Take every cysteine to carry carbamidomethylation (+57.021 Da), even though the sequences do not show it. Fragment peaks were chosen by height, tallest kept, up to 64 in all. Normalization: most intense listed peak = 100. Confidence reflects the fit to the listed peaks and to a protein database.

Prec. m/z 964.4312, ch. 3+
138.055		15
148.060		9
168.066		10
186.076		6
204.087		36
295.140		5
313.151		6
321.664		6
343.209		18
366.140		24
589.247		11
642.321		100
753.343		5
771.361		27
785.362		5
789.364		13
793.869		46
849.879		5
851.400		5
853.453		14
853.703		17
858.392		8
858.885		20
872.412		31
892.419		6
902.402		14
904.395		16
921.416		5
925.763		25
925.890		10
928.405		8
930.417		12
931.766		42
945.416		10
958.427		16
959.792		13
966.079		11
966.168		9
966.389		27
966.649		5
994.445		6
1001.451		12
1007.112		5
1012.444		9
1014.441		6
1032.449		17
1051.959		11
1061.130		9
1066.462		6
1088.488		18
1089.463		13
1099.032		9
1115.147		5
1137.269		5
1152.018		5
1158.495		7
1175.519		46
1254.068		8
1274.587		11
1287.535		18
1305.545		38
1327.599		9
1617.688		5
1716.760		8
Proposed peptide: AASETESLDQGSEPSQVSSETEPSDPAR (high)
PTMs: none
Elemental formula: C115H183N33O54
Calculated monoisotopic mass: 2890.2588 Da
Source protein: E3 ubiquitin-protein ligase HECW2 (Hecw2, Q6I6G8)
Residues: 594-621
Taxon: Mus musculus
Order not fixed by the main ion series: A1-E6, S7-L8, P14-Q16, P23-D25, P26-R28
Fragment ions: y(6)-NH3^2 at 313.151 | y(6)^2 at 321.664 | y(3) at 343.209 | b(6) at 589.247 | y(6) at 642.321 | y(7) at 771.361 | y(15)-NH3^2 at 785.362 | b(8) at 789.364 | y(15)^2 at 793.869 | y(16)-NH3^2 at 849.879 | y(16)^2 at 858.392 | y(8) at 872.412 | b(9) at 904.395 | y(18)-H2O^2 at 921.416 | y(18)^2 at 930.417 | prec-H2O^3 at 958.427 | y(19)^2 at 994.445 | y(9) at 1001.451 | b(10)-H2O at 1014.441 | b(10) at 1032.449 | y(20)^2 at 1051.959 | y(10) at 1088.488 | b(11) at 1089.463 | y(22)^2 at 1152.018 | b(12)-H2O at 1158.495 | y(11) at 1175.519 | y(12) at 1274.587 | b(13)-H2O at 1287.535 | b(13) at 1305.545 | b(16) at 1617.688 | b(17) at 1716.760

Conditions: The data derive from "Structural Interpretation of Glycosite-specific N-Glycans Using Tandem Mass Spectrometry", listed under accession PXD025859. The study develops StrucGP, an algorithm for interpreting site-specific N-glycan structures on intact glycopeptides from tandem mass spectra. Intact glycopeptides from mouse brain, Drosophila cells and a mixture of four standard glycoproteins were analysed, using different combinations of desalting and enrichment columns and exoglycosidase digestions (sialidase, fucosidase, hexosaminidase, galactosidase) to validate the structure assignments. Sample details: organism: Mus musculus; material: brain; treatment: hexosaminidase. Peptides were produced with trypsin as the protease. Recorded with HCD fragmentation (instrument: Orbitrap Fusion Lumos).